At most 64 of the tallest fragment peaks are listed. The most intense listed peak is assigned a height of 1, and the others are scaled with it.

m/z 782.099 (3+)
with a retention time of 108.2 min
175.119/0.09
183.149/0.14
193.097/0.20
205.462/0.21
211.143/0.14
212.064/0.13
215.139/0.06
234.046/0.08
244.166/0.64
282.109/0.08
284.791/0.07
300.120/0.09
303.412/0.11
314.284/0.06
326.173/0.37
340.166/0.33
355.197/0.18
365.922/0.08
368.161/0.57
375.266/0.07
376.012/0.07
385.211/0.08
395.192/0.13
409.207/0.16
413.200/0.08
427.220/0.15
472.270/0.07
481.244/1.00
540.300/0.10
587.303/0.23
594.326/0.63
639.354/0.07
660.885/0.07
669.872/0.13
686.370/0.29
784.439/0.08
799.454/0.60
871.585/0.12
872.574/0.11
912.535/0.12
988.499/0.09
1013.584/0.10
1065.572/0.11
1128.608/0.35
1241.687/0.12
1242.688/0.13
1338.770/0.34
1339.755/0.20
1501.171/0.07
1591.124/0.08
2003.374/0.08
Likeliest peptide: [+57.0215]-YFILPDSLPLDTLLVDVEPK - 75%
Observed mass: 2343.275 Da
Fragment assignments: 183.149 int. LP-CO, 193.097 a1, 211.143 int. LP, 215.139 int. TL, 244.166 y2, 282.109 int. PDS-H2O, 300.120 int. PDS, 326.173 int. LPD, 340.166 a2, 355.197 y3-H2O, 368.161 b2, 413.200 int. LPDS, 427.220 int. PLDT, 472.270 y4, 481.244 b3, 540.300 int. PLDTL, 587.303 y5, 594.326 b4, 669.872 y12²⁺, 686.370 y6, 799.454 y7, 912.535 y8, 988.499 b8-H2O, 1013.584 y9, 1128.608 y10, 1241.687 y11, 1242.688 y11+i

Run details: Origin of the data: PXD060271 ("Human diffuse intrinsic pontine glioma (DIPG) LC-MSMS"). Source organism: Homo sapiens. Digested with trypsin. Acquisition: HCD on Q Exactive HF.